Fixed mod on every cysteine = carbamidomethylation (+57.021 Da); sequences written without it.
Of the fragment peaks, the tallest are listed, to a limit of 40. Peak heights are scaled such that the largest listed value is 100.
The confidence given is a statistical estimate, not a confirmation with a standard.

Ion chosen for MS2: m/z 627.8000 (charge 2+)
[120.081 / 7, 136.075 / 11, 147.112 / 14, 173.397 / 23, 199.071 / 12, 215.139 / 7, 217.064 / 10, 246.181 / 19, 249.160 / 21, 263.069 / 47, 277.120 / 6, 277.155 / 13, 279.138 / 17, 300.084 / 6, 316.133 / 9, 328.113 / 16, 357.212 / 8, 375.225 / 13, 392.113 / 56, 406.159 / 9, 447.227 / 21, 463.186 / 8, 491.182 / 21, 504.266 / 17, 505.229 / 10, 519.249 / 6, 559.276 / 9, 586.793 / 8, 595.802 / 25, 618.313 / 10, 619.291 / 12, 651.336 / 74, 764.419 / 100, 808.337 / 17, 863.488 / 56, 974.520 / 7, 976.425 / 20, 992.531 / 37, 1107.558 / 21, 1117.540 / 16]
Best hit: M(ox)DEVIFEEVK [secure, 99%]
Mods: oxidation on M1
Elemental formula: C55H87N11O20S
Calculated mass: 1253.5850 Da
Share of listed intensity explained: 73%
Bond coverage: 9 of 9
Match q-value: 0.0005
Protein's organism: Ferrimicrobium acidiphilum
Precursor neutral mass: 1253.585 Da
Fragment matches:
[120.081 / 7 immonium F, 136.075 / 11 ?, 147.112 / 14 y1, 173.397 / 23 ?, 199.071 / 12 b2-CH4SO, 215.139 / 7 ?, 217.064 / 10 ?, 246.181 / 19 y2, 249.160 / 21 ?, 263.069 / 47 b2, 277.120 / 6 int FE, 277.155 / 13 ?, 279.138 / 17 ?, 300.084 / 6 ?, 316.133 / 9 ?, 328.113 / 16 b3-CH4SO, 357.212 / 8 y3-H2O, 375.225 / 13 y3, 392.113 / 56 b3, 406.159 / 9 int FEE, 447.227 / 21 ?, 463.186 / 8 a4, 491.182 / 21 b4, 504.266 / 17 y4, 505.229 / 10 int FEEV, 519.249 / 6 int IFEE, 559.276 / 9 ?, 586.793 / 8 ?, 595.802 / 25 precursor-CH4SO²⁺, 618.313 / 10 ?, 619.291 / 12 precursor-NH3²⁺, 651.336 / 74 y5, 764.419 / 100 y6, 808.337 / 17 ?, 863.488 / 56 y7, 974.520 / 7 y8-H2O, 976.425 / 20 ?, 992.531 / 37 y8, 1107.558 / 21 y9, 1117.540 / 16 ?]

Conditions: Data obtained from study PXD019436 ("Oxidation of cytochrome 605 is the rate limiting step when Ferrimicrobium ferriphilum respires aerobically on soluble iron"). The material is from Ferrimicrobium acidiphilum DSM 19497. Conditions of this sample: run type: fraction series; strain: DSM 19497; material: cells; fraction: basic reverse phase fraction 03. Peptides were generated by digestion with trypsin. These are HCD spectra acquired on Orbitrap Fusion.